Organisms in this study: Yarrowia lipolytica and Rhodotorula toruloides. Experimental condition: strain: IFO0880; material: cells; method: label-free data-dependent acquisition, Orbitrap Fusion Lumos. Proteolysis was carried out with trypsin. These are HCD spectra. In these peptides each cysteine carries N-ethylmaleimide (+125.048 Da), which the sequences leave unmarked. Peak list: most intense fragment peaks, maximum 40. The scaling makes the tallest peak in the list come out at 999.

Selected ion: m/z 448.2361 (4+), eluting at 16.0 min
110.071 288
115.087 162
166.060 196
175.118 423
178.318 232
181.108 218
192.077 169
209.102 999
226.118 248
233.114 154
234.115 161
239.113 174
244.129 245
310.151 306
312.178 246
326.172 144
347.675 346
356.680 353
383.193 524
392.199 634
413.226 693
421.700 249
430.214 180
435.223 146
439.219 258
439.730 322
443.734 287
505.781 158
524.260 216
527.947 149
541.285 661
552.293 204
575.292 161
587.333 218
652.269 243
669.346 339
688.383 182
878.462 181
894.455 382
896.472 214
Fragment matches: y1 +R at 175.118, y2 +H at 312.178, y3 +T at 413.226, y4 +Q at 541.285, y5 +Q at 669.346, y7 +PQ at 894.455, y14³⁺ at 527.947, b2 +AH at 209.102, b3 +T at 310.151, b6 +PAP at 575.292, b7²⁺ +H at 356.680, b8²⁺ +A at 392.199, b9 +I at 896.472, y4-NH3 at 524.260, y5-H2O²⁺ at 326.172, y7-NH3²⁺ at 439.219, b7-H2O²⁺ at 347.675, b8-H2O²⁺ at 383.193, b9-H2O at 878.462, b9-H2O²⁺ at 439.730, b11-H2O²⁺ at 552.293, a2 at 181.108, precursor-H2O⁴⁺ at 443.734, internal-PQ at 226.118, internal-HT at 239.113, internal-PAPHAI at 587.333, immonium H at 110.071
Top candidate: AHTPAPHAIPQQQTHR, secure
Elemental formula: C77H120N28O22; Explained intensity: 79%; Backbone bonds with an ion: 11 of 15; Residues whose order the peaks leave open: A1-H2, P4-P6, P10-Q11